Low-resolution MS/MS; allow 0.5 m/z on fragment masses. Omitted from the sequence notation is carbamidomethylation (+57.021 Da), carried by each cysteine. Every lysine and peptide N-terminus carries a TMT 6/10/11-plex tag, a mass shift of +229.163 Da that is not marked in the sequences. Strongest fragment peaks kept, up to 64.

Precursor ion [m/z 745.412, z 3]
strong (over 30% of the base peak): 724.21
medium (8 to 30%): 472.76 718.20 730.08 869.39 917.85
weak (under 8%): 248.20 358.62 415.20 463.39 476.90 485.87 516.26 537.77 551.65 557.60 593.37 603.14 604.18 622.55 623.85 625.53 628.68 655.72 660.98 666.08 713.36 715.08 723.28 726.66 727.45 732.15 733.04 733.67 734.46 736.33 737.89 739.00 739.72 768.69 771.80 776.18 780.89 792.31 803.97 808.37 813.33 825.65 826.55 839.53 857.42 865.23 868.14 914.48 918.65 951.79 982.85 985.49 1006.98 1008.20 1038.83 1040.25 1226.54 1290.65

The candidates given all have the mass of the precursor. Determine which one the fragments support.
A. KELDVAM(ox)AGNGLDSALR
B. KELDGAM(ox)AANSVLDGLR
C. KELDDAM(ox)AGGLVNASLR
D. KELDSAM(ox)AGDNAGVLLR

D = KELDSAM(ox)AGDNAGVLLR.

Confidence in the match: almost certain, 99%
Annotated peaks: 472.76 b4++ | 593.37 y12-H2O++ | 625.53 b7++ | 660.98 b8++ | 724.21 y7-H2O | 737.89 b10-H2O++ | 803.97 b11++ | 868.14 b13++ | 914.48 y9 | 917.85 b14++ | 985.49 y10